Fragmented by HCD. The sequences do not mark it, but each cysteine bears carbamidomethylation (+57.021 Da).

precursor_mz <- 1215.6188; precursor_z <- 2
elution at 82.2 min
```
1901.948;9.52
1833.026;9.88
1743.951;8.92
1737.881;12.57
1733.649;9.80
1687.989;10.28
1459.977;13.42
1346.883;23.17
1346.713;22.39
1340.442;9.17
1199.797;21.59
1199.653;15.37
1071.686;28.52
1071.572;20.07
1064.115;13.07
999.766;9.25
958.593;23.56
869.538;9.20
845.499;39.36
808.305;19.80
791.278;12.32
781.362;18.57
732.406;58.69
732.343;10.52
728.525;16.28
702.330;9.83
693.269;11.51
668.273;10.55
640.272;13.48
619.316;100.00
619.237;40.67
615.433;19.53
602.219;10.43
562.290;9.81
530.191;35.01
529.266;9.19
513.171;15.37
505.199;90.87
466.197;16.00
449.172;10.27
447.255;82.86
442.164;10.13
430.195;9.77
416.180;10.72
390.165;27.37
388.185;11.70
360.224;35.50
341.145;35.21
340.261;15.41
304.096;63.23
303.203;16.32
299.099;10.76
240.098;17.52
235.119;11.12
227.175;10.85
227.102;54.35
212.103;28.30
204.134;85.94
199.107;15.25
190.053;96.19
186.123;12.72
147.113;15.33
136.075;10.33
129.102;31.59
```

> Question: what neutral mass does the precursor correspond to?
That works out to 2429.223 Da: (m/z − 1.00728) × 2.

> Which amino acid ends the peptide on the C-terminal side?
Residue: lysine (K).

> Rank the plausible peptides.
  (+42.01)-M(+15.99)NPEYDYLFKLLLIGDSGVGK (prob. 99%)

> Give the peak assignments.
{"190.053": "b1+", "204.134": "y2+", "447.255": "y5+", "304.096": "b2+", "360.224": "y4+", "341.145": "internal NPE", "530.191": "b4+", "129.102": "y1-H2O+", "390.165": "internal PEY", "240.098": "b2-CH4SO+", "303.203": "y3+", "466.197": "b4-CH4SO+", "340.261": "internal LLL", "147.113": "y1+", "186.123": "y2-H2O+", "136.075": "immonium Y", "442.164": "internal YDY"}

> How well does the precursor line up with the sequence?
The computed m/z is 1215.6167; the error is therefore +1.7 ppm.

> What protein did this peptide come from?
Ras-related protein Rab-1A (RAB1A, P62820), residues 4 to 24 (other genes whose proteins hold it: 1).